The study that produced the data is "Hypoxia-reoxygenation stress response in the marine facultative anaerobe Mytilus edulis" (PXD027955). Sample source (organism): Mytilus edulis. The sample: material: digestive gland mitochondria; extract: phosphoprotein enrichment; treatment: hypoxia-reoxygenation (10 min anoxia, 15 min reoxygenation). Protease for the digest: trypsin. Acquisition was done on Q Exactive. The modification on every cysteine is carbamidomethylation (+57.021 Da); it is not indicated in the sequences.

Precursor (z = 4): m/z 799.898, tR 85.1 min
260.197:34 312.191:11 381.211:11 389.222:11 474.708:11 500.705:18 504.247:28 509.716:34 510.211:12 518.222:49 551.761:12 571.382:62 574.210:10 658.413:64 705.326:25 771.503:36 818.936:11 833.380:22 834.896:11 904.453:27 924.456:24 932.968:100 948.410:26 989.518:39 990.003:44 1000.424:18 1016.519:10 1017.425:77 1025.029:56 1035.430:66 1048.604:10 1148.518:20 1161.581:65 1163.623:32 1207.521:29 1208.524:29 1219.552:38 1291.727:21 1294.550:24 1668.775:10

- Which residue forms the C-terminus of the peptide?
  K, lysine.

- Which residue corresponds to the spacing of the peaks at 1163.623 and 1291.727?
  Subtraction gives 128.104, which matches the residue mass of lysine (K) (128.095).

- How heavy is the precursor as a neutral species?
  M = (m/z − 1.00728) × 4 = 3195.563 Da.

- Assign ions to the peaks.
  260.20 → y2 +LK
571.38 → y5 +PTI
658.41 → y6 +S
771.50 → y7 +I
1048.60 → y9 +NY
1163.62 → y10 +D
1291.73 → y11 +K
904.45 → y16++
932.97 → y17++ +G
989.52 → y18++ +I
1025.03 → y19++ +A
389.22 → b3 +KM[+15.9949]I
504.25 → b4 +D
705.33 → b6 +SN
833.38 → b7 +Q
948.41 → b8 +D
474.71 → b8++
1035.43 → b9 +S
518.22 → b9++
1148.52 → b10 +I
1219.55 → b11 +A
924.46 → y17-NH3++
1016.52 → y19-NH3++
1017.43 → b9-H2O
509.72 → b9-NH3++
312.19 → internal PTI

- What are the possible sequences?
  KM[+15.9949]IDSNQDSIAIGGDTNEKDNYISPTILK (confidence 99%)

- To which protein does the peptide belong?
  Aldehyde dehydrogenase (MEDL_233, A0A8S3PSQ1), residues 328 to 356 (shared; other genes: 1).

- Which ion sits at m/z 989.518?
  Peak at m/z 989.518, assigned y18++: the last 18 residues (IGGDTNEKDNYISPTILK), charge 2+.

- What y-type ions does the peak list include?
  y2, y5, y6, y7, y9, y10, y11, y16, y17, y18 and y19.

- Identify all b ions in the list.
  b3, b4, b6, b7, b8, b9, b10 and b11.